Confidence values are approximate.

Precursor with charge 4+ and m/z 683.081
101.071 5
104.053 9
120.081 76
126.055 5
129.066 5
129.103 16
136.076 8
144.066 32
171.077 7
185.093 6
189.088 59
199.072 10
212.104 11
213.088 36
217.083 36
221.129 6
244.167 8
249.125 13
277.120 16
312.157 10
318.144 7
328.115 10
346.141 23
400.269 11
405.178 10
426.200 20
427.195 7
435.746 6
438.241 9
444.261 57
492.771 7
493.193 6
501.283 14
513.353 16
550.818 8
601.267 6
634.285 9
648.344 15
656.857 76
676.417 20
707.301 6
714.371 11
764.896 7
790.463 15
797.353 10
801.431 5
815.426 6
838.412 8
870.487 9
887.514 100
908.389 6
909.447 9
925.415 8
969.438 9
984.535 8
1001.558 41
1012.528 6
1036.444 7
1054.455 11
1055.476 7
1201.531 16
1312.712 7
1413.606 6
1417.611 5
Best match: DTFEQYKGMTTDPDVNPNYIRPK
Conf.: 99%
Molecular formula: C120H181N31O40S
Share of listed intensity explained: 86%
Bonds covered: 16 of 22
Protein match: Adenylylsulfate reductase subunit A (SAMN02745219_03058, A0A1M6L506)
Termini: one end was not made by the enzyme
Peak labels:
101.071  Imm-Q
104.053  Imm-M
120.081  Imm-F
129.103  y1-H2O
136.076  Imm-Y
185.093  internal-DP-CO
189.088  a2
199.072  b2-H2O
212.104  internal-NP
213.088  internal-DP
217.083  b2
221.129  internal-TF-CO
244.167  y2
249.125  internal-TF
277.120  internal-FE
312.157  internal-PDV
328.115  internal-DPD
346.141  b3-H2O
400.269  y3
405.178  internal-FEQ
426.200  internal-PDVN
435.746  y7-NH3^2
438.241  y11^3
444.261  y7^2
492.771  y8-NH3^2
493.193  b4
501.283  y8^2
513.353  y4
550.818  y9^2
601.267  b10^2
648.344  y11-NH3^2
656.857  y11^2
676.417  y5
714.371  y12^2
764.896  y13^2
790.463  y6
815.426  y14^2
838.412  y21^3
870.487  y7-NH3
887.514  y7
909.447  y16^2
969.438  b8
984.535  y8-NH3
1001.558  y8
1201.531  b10
1312.712  y11
1417.611  b12

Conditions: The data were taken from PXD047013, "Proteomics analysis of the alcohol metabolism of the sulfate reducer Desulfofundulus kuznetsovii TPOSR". The sample originates from Desulfofundulus sp. TPOSR. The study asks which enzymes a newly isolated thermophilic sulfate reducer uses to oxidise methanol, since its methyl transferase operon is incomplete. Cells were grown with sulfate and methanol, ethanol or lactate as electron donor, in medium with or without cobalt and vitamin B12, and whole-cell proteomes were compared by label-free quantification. Conditions of this sample: strain: TPOSR (DSM 110707); genome: GCF_011393055.1; material: cells; treatment: lactate (20 mM) as electron donor; time: mid-exponential phase. Protease used: trypsin. Setup: Orbitrap Exploris 480, HCD.